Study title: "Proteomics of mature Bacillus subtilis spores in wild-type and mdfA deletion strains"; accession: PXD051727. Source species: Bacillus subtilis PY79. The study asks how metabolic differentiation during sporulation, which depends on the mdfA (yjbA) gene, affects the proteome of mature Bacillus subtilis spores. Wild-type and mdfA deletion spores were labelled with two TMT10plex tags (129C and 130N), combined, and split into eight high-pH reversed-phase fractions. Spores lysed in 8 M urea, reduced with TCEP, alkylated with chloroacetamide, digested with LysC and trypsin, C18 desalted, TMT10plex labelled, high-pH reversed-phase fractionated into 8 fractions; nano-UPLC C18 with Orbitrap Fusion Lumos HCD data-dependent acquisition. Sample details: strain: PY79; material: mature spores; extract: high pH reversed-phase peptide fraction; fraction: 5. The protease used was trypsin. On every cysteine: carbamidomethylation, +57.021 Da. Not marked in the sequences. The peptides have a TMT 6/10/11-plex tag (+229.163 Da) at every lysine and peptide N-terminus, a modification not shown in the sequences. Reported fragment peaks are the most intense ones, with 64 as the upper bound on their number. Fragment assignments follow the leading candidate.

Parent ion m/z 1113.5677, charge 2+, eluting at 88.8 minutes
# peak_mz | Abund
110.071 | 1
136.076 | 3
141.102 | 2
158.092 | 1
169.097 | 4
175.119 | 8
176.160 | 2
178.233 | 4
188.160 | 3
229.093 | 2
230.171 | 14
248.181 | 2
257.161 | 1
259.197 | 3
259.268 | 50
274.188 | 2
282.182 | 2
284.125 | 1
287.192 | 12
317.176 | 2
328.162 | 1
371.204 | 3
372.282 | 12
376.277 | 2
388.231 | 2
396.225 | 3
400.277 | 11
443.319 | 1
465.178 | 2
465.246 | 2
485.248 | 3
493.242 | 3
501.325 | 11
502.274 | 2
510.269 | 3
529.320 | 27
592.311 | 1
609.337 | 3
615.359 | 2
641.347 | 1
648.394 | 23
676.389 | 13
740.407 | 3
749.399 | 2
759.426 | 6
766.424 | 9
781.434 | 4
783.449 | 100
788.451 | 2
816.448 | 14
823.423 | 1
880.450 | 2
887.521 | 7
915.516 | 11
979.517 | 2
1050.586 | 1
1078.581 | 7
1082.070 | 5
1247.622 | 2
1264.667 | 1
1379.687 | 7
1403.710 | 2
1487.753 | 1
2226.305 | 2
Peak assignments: 136.076 = Y immonium | 141.102 = internal-PA-CO | 158.092 = y1-NH3 | 169.097 = internal-PA | 175.119 = y1 | 229.093 = internal-NN | 230.171 = tag ion | 257.161 = y2-NH3 | 259.197 = a1 | 274.188 = y2 | 282.182 = internal-PAL | 284.125 = internal-DPA | 287.192 = b1 | 328.162 = internal-NNV | 371.204 = y3-NH3 | 372.282 = a2 | 388.231 = y3 | 396.225 = internal-PALN | 400.277 = b2 | 465.178 = internal-YWD | 485.248 = y4-NH3 | 501.325 = a3 | 502.274 = y4 | 510.269 = internal-PALNN | 529.320 = b3 | 609.337 = internal-PALNNV | 615.359 = y5 | 648.394 = a4 | 676.389 = b4 | 759.426 = b5-CH4SO | 766.424 = y7-NH3 | 783.449 = y7 | 816.448 = b6-CH4SO | 823.423 = b5 | 880.450 = b6 | 915.516 = b7-CH4SO | 979.517 = b7 | 1078.581 = b8-CH4SO | 1247.622 = y10 | 1264.667 = b9-CH4SO | 1379.687 = b10-CH4SO | 1403.710 = y12
Call: GLEFM[Oxidation]GVYWDPALNNVR - 99%
Modifications: oxidation on M5
Formula: C99[13C]4H153N24[15N]O28S
Monoisotopic mass: 2225.1142 Da
Precursor error: +3.0 ppm
Share of listed intensity explained: 77%
Source protein: Acetate kinase (ackA, P37877)
Order taken from the database: Y8-D10, P11-A12